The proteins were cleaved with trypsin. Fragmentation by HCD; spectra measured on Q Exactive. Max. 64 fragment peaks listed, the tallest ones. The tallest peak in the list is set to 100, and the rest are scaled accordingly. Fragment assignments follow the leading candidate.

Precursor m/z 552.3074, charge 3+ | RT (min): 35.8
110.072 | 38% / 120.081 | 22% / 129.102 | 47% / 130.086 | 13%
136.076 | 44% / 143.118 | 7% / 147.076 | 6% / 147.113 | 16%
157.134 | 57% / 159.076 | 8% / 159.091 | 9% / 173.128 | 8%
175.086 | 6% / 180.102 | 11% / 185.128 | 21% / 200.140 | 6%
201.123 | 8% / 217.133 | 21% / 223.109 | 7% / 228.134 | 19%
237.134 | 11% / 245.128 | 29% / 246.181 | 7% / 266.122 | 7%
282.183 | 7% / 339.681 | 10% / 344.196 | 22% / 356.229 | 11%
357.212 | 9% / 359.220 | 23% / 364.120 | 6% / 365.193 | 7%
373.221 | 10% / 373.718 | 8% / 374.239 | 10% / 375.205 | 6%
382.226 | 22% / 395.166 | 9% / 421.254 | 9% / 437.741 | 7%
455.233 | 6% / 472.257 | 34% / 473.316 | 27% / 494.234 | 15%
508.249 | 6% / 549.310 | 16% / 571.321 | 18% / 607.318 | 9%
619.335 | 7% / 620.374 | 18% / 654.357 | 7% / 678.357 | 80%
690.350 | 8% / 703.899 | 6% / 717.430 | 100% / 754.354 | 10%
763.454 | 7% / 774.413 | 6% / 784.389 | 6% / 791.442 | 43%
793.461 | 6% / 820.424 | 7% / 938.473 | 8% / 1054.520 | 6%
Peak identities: 717.430 is y6; 678.357 is b6; 157.134 is a2; 129.102 is y1-H2O; 791.442 is b7; 110.072 is imm H; 472.257 is internal PFVQ; 245.128 is internal PF; 359.220 is y6^2+; 120.081 is imm F; 344.196 is internal PFV; 217.133 is internal PF-CO; 185.128 is b2; 228.134 is internal VQ; 571.321 is internal PFVQV; 620.374 is y5; 147.113 is y1; 549.310 is b5; 494.234 is internal VHQE; 130.086 is y1-NH3; 237.134 is internal VH; 356.229 is y3-H2O; 374.239 is y3; 339.681 is b6^2+; 357.212 is y3-NH3; 421.254 is b4; 395.166 is internal HQE; 938.473 is b8; 365.193 is internal VHQ; 246.181 is y2; 266.122 is internal HQ; 200.140 is internal VQ-CO; 375.205 is internal FVQ; 774.413 is b7-NH3; 508.249 is internal HQEL
Possible sequences:
* AIVHQELM[+15.9949]PFVQVK [near certain, 99%]
Molecular formula: C76H123N19O20S; Monoisotopic mass: 1653.8912 Da; Precursor error: +5.5 ppm; Cleavages seen: 10 of 13